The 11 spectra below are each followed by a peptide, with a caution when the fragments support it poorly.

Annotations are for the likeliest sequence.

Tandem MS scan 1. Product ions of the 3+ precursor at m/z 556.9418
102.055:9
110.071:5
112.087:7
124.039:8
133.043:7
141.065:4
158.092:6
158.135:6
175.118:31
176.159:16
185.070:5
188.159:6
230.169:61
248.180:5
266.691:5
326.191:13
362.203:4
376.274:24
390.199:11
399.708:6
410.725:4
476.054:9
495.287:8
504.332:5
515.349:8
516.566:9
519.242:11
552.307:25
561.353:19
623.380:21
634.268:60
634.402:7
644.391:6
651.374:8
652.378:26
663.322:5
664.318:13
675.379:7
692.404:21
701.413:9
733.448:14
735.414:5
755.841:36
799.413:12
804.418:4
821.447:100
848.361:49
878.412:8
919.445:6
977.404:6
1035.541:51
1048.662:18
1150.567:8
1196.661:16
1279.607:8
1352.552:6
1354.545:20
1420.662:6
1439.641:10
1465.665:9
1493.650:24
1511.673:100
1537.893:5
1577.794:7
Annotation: no assignments
Putative peptide: unassigned
Measured neutral mass: 1667.804 Da

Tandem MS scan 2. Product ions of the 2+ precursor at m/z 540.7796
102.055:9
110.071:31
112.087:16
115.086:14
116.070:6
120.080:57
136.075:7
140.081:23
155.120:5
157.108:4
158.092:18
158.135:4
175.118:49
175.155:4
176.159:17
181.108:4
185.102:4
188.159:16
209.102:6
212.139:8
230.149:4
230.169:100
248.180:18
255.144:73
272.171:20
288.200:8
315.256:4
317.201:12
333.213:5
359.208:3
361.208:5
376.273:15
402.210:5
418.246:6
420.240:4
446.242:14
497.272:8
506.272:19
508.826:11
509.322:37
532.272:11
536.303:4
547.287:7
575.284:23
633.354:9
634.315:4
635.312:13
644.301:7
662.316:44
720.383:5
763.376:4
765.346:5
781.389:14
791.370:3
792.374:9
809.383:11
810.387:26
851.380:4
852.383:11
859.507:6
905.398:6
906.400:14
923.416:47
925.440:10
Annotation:
  102.055 E immonium
  112.087 R-NH3 immonium
  120.080 F immonium
  157.108 y1-H2O
  158.092 y1-NH3
  175.118 y1
  230.169 cleaved tag
  255.144 y2-NH3
  272.171 y2
  317.201 b1
  402.210 y3-NH3
  418.246 a2
  446.242 b2
  506.272 y4
  547.287 a3
  575.284 b3
  635.312 y5
  644.301 b4-H2O
  662.316 b4
  781.389 a5
  791.370 b5-H2O
  809.383 b5
Putative peptide: [+229.1629]-SEESFPR, 85%; alternatively none of these, 15%
Chemical formula: C44[13C]4H74N11[15N]O16; Calculated mass: 1079.5450 Da; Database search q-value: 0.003; Species: Nematostella vectensis; Measured neutral mass: 1079.545 Da; Order taken from the database: none

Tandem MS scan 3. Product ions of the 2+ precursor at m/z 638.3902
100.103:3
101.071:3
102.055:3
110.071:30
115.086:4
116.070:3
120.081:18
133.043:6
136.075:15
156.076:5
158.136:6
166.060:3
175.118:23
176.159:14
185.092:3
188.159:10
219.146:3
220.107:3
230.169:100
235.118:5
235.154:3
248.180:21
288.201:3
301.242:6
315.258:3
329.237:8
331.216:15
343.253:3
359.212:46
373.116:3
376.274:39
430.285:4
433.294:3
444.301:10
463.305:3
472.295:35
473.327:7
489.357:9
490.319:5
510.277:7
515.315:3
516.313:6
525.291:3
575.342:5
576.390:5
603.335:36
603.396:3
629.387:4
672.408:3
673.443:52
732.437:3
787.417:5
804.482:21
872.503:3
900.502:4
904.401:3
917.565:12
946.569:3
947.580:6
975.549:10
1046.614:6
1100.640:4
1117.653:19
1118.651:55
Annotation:
  102.055 E immonium
  230.169 cleaved tag
  331.216 a1
  359.212 b1
  376.274 y1
  444.301 a2
  472.295 b2
  489.357 y2
  575.342 a3
  576.390 y3
  603.335 b3
  629.387 precursor-H2O²⁺
  673.443 y4
  787.417 b5
  804.482 y5
  872.503 a6
  900.502 b6
  917.565 y6
Putative peptide: [+229.1629]-EIMPSLK[+229.1629], 90%
Chemical formula: C52[13C]8H104N10[15N]2O15S; Calculated mass: 1274.7674 Da; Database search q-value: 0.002; Species: Nematostella vectensis; Measured neutral mass: 1274.766 Da; Order taken from the database: none

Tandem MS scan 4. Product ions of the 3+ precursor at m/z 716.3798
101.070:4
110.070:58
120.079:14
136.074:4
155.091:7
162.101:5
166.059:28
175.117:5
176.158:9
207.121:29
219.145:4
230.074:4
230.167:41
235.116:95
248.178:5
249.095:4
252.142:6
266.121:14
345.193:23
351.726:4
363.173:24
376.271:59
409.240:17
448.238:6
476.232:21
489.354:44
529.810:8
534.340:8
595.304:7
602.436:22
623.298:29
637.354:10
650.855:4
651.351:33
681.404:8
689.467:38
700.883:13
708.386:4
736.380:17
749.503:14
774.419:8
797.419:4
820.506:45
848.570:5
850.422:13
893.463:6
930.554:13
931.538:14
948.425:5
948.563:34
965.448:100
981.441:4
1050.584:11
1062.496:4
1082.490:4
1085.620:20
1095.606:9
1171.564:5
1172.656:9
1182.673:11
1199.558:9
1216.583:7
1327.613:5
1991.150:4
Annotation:
  101.070 Q immonium
  110.070 H immonium
  120.079 F immonium
  207.121 internal-PH-CO
  230.074 internal-ND
  230.167 cleaved tag
  235.116 internal-PH
  266.121 internal-HQ
  345.193 b1
  363.173 internal-PHQ
  376.271 y1
  448.238 a2
  476.232 b2
  489.354 y2
  595.304 a3
  602.436 y3
  623.298 b3
  689.467 y4
  708.386 a4
  736.380 b4
  820.506 y5
  850.422 b5
  930.554 y6-H2O
  931.538 y6-NH3
  948.425 b6-NH3
  948.563 y6
  965.448 b6
  1062.496 b7
  1085.620 y7
  1171.564 a8
  1182.673 y8
  1199.558 b8
  1327.613 b9
Putative peptide: [+229.1629]-DMFLNDPHQMSLLK[+229.1629], 99%
Chemical formula: C90[13C]8H157N21[15N]2O26S2; Calculated mass: 2146.1321 Da; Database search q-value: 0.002; Species: Nematostella vectensis; Measured neutral mass: 2146.118 Da; Order taken from the database: none

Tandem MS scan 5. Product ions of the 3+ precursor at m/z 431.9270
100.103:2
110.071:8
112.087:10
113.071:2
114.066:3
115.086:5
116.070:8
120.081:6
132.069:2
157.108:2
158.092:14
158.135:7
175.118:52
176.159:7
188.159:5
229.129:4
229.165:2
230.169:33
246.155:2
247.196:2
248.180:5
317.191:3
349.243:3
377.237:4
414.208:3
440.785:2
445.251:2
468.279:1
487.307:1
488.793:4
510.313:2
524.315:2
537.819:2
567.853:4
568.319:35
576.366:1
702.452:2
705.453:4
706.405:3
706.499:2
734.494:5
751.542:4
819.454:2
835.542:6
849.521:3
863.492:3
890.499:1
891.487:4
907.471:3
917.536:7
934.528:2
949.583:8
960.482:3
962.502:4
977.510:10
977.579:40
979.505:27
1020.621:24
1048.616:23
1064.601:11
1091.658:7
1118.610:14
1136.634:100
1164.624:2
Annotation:
  112.087 R-NH3 immonium
  120.081 F immonium
  157.108 y1-H2O
  158.092 y1-NH3
  175.118 y1
  229.129 y2-NH3
  230.169 cleaved tag
  246.155 y2
  317.191 y3
  349.243 a1
  377.237 b1
  414.208 y4-NH3
  706.499 a2
  734.494 b2
  835.542 a3
  917.536 y6
  949.583 a4
  977.579 b4
  1020.621 a5
  1048.616 b5
Putative peptide: [+229.1629]-FK[+229.1629]ENAAR, 75%; alternatively none of these, 25%
Measured neutral mass: 1292.759 Da

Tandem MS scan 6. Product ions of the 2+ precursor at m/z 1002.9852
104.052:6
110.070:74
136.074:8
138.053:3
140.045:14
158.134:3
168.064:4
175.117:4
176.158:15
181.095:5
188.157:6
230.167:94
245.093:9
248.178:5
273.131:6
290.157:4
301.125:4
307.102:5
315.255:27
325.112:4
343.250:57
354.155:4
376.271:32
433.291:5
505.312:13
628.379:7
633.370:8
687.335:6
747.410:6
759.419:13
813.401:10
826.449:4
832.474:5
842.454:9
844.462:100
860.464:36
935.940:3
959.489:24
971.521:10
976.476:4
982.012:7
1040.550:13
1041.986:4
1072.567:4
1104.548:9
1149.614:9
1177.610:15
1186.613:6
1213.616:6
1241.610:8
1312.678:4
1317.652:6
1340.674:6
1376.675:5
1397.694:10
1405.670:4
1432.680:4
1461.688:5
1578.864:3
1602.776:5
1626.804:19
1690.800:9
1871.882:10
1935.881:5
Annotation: no assignments
Putative peptide: no confident match
Measured neutral mass: 2003.956 Da

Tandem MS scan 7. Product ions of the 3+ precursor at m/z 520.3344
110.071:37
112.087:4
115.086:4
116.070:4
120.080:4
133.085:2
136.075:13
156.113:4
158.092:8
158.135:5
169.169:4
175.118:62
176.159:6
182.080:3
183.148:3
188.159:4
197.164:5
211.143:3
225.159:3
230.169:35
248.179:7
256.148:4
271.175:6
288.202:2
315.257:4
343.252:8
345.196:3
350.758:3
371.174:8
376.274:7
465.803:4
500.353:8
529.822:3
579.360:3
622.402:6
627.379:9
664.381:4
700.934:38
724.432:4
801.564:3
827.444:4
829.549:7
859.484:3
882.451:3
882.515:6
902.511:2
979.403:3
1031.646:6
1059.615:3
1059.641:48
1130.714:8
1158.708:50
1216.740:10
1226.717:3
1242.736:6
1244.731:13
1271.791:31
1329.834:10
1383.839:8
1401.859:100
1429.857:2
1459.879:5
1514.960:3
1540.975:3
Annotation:
  112.087 R-NH3 immonium
  158.092 y1-NH3
  175.118 y1
  230.169 cleaved tag
  271.175 y2-NH3
  288.202 y2
  315.257 a1
  343.252 b1
  350.758 b2²⁺
  465.803 b4²⁺
  500.353 y4
  801.564 a3
  829.549 b3
  859.484 y7
  1031.646 a5
  1059.641 b5
  1130.714 a6
  1158.708 b6
  1216.740 y8
  1271.791 b7
Putative peptide: [+229.1629]-LK[+229.1629]ETEVLIR, 95%
Chemical formula: C65[13C]8H129N15[15N]2O19; Calculated mass: 1557.9860 Da; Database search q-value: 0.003; Species: Nematostella vectensis; Measured neutral mass: 1557.981 Da; Order taken from the database: none

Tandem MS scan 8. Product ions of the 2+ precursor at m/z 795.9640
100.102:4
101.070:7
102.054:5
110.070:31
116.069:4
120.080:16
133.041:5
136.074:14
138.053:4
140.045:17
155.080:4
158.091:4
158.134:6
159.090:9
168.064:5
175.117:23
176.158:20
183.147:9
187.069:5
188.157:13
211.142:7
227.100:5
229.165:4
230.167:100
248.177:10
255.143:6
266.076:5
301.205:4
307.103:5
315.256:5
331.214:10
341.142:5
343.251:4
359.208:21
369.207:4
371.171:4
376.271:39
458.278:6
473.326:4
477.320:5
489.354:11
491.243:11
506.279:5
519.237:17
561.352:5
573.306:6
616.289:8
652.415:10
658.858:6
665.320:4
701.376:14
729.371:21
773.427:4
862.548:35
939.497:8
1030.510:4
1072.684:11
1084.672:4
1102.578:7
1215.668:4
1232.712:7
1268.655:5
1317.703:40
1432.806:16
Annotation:
  102.054 E immonium
  133.041 C(cam) immonium
  136.074 Y immonium
  230.167 cleaved tag
  331.214 a1
  359.208 b1
  371.171 internal-C[+57.0215]PL
  376.271 y1
  489.354 y2
  491.243 a2
  519.237 b2
  616.289 b3
  652.415 y3
  701.376 a4
  729.371 b4
  862.548 y5
  939.497 b6
  1072.684 y7
  1232.712 y8
Putative peptide: [+229.1629]-EC[+57.0215]PLPLYLK[+229.1629], 95%
Chemical formula: C69[13C]8H125N13[15N]2O18S; Calculated mass: 1589.9257 Da; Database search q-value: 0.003; Species: Nematostella vectensis; Measured neutral mass: 1589.913 Da; Order taken from the database: P5-L6

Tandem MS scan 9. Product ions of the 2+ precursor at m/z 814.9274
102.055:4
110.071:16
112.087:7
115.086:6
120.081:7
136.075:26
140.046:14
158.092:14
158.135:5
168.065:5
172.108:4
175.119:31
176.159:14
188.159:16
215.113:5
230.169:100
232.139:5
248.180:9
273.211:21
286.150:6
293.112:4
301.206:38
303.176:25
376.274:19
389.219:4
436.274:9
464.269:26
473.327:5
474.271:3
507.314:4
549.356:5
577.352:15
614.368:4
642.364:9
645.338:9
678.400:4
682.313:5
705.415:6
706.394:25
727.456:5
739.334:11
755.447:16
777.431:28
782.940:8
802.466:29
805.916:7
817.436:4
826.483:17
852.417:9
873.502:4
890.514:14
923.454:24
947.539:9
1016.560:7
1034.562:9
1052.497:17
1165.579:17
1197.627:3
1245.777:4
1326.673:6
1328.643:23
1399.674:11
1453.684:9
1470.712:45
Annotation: no assignments
Putative peptide: no reliable match
Measured neutral mass: 1627.840 Da

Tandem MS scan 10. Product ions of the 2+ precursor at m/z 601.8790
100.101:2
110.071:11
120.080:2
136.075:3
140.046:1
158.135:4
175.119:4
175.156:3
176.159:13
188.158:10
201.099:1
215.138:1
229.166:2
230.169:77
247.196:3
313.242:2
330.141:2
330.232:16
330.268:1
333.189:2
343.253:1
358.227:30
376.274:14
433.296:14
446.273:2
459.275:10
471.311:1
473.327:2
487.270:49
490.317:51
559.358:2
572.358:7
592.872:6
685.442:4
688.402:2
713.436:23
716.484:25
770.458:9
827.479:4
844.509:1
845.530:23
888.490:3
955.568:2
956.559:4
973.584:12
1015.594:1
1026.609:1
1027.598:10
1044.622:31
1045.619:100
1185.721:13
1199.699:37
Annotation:
  230.169 cleaved tag
  330.232 a1
  358.227 b1
  376.274 y1
  433.296 y2
  459.275 a2
  487.270 b2
  490.317 y3
  572.358 a3
  592.872 precursor-H2O²⁺
  685.442 a4
  713.436 b4
  716.484 y5
  770.458 b5
  827.479 b6
  845.530 y6
Putative peptide: [+229.1629]-QELLGGK[+229.1629], 50%; alternatively none of these, 50%
Measured neutral mass: 1201.743 Da

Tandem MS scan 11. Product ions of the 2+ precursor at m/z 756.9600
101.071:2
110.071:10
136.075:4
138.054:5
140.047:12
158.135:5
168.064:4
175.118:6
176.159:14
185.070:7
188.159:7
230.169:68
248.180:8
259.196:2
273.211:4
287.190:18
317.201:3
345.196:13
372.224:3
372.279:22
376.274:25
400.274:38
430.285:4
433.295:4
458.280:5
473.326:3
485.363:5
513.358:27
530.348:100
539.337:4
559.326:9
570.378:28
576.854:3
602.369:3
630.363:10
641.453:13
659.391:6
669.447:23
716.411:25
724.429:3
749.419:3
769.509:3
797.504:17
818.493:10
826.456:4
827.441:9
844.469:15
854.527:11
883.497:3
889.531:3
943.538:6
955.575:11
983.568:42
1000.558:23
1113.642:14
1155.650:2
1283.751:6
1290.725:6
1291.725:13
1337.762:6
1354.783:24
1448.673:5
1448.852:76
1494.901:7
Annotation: no assignments
Putative peptide: unidentified
Measured neutral mass: 1511.905 Da

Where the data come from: Organism: Nematostella vectensis. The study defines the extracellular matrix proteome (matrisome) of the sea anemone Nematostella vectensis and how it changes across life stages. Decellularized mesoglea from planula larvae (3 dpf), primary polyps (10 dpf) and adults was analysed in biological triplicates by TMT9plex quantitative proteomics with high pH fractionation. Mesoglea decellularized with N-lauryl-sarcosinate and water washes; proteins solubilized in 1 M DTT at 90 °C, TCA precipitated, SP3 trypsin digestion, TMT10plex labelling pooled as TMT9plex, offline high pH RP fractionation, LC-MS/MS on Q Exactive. Proteins were proteolysed with trypsin. Tandem mass spectra were obtained on Q Exactive.